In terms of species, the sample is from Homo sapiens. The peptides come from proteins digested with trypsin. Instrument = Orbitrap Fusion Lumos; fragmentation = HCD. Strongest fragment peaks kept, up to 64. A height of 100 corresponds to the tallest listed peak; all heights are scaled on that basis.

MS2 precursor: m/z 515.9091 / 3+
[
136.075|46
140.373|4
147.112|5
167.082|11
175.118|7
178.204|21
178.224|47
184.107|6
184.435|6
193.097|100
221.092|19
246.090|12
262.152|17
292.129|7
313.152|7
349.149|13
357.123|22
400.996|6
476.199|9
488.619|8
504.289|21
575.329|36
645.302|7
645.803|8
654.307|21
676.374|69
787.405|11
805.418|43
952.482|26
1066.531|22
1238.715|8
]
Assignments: y1 +R at 175.12, y2 +S at 262.15, y3 +K(+114.04) at 504.29, y4 +A at 575.33, y5 +T at 676.37, y6 +E at 805.42, y7 +F at 952.48, y8 +N at 1066.53, b2 +GY at 221.09, b3 +Q at 349.15, y6-H2O at 787.41, y10-H2O++ at 654.31, a2 at 193.10, MN internal at 246.09, YQ internal at 292.13, imm Y at 136.08
Likeliest peptide: GYQMNFETAK(+114.04)SR, probability 0.99
Matched intensity: 73%; Bonds covered: 10 of 11; Protein match: Non-selective voltage-gated ion channel VDAC1 (VDAC1, P21796); Protein positions: 152-163; Species: Homo sapiens; Measured neutral mass: 1544.705 Da; Specificity: one end was not made by the enzyme; Order taken from the database: G1-Y2